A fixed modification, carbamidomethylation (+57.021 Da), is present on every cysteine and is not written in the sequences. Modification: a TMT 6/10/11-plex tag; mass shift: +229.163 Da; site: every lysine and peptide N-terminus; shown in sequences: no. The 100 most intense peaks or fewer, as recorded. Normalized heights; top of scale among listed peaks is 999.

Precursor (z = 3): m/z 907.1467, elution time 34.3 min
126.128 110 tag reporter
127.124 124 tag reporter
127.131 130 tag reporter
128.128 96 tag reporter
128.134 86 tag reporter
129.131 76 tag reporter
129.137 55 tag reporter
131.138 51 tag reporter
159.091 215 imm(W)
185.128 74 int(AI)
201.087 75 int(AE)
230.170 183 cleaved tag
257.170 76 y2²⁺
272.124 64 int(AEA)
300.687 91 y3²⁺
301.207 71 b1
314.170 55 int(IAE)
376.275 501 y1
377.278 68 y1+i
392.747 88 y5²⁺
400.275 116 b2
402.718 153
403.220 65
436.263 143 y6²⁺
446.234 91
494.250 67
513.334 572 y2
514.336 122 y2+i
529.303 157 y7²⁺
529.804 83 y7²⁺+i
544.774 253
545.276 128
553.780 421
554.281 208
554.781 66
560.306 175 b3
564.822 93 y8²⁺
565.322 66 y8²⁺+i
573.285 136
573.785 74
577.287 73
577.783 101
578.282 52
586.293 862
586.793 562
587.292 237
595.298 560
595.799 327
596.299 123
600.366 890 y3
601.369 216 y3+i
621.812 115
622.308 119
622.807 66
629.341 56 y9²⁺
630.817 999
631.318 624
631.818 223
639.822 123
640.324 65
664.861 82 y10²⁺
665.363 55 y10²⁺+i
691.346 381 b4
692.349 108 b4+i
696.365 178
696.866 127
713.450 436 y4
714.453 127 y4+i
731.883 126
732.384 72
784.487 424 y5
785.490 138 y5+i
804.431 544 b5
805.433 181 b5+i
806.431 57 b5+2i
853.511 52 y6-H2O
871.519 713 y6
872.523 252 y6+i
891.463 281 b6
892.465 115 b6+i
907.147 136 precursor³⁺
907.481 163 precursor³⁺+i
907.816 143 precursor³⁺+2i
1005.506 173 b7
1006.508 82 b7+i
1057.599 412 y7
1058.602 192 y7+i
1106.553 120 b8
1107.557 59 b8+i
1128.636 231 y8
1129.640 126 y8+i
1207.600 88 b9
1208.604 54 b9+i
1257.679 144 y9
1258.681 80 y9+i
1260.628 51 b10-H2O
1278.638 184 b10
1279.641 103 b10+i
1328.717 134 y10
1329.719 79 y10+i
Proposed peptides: {"AVCMLSNTTAIAEAWSALSHK": "99%"}
Elemental formula: C113[13C]8H197N29[15N]2O35S2 | Theoretical neutral mass: 2718.4239 Da | Precursor mass error: -2.1 ppm | Cleavages seen: 20 of 20 | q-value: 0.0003 | Protein match: Tubulin alpha chain (CTHT_0015250, G0S1Y1) | Location: 374-394 | Species: Chaetomium thermophilum | Neutral mass: 2718.418 Da | Residues the ladder does not order: none

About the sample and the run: Organism of origin: Thermochaetoides thermophila. Conditions of this sample: strain: CGMCC 3.17990; material: mycelium; medium: CCM medium; time: 3 days growth; temperature: 30, 50 and 55 °C mixed in one TMT set; fraction: 11. Proteins were digested with trypsin. Instrument: Q Exactive Plus; fragmentation: HCD.